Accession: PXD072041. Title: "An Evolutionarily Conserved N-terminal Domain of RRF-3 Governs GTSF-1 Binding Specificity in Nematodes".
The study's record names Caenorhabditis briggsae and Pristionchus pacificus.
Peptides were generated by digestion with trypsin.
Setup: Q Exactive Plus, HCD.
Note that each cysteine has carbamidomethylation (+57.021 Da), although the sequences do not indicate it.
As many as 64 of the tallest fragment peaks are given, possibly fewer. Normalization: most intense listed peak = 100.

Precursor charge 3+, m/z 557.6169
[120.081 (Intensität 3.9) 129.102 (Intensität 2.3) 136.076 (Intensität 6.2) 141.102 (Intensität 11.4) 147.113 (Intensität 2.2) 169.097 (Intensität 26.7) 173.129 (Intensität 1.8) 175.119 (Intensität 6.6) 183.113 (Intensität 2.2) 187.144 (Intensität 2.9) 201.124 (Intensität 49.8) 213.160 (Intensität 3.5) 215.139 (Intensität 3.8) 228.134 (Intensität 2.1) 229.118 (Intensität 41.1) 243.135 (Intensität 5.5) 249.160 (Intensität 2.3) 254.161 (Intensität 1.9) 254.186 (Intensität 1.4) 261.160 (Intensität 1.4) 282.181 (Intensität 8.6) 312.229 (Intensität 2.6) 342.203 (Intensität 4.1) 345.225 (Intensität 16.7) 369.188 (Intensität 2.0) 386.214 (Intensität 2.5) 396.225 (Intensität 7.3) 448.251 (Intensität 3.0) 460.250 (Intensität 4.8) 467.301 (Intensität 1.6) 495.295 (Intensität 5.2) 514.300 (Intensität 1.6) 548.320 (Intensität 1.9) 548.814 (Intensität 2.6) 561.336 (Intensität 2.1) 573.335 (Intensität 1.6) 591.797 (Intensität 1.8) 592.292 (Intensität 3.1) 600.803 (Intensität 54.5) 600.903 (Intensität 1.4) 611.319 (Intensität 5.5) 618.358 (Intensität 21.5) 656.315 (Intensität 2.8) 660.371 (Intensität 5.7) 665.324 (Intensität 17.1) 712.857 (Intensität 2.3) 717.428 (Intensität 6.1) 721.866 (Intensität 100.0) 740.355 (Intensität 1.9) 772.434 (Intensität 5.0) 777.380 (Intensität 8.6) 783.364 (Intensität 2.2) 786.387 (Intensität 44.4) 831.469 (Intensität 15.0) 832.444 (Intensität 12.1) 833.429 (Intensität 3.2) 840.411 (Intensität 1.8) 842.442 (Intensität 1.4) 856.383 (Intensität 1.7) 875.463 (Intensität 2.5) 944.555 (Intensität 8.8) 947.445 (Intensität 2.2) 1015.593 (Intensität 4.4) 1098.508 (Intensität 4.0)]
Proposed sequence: VELEPRN[Deamidated]GDSLDGLR
Reliability: 95%
Modifications: deamidation on N7
Chemical formula: C69H115N21O27
Theoretical neutral mass: 1669.8271 Da
Backbone bonds with an ion: 10 of 14
Observed mass: 1669.829 Da
Residues the ladder does not order: P5-R6, N7-D9, G13-L14
Peak assignments: {"y1+": 175.119, "a2+": 201.124, "int(EL-CO)": 215.139, "b2+": 229.118, "int(EL)": 243.135, "int(PR)": 254.161, "b3+": 342.203, "y3+": 345.225, "int(PRN[Deamidated])": 369.188, "y4+": 460.250, "y5+": 573.335, "y11-H2O++": 591.797, "y11-NH3++": 592.292, "y11++": 600.803, "y12-H2O++": 656.315, "y6+": 660.371, "y12++": 665.324, "y13-H2O++": 712.857, "y13++": 721.866, "b14-NH3++": 740.355, "y14-H2O++": 777.380, "y14++": 786.387, "y9+": 947.445, "b10+": 1098.508}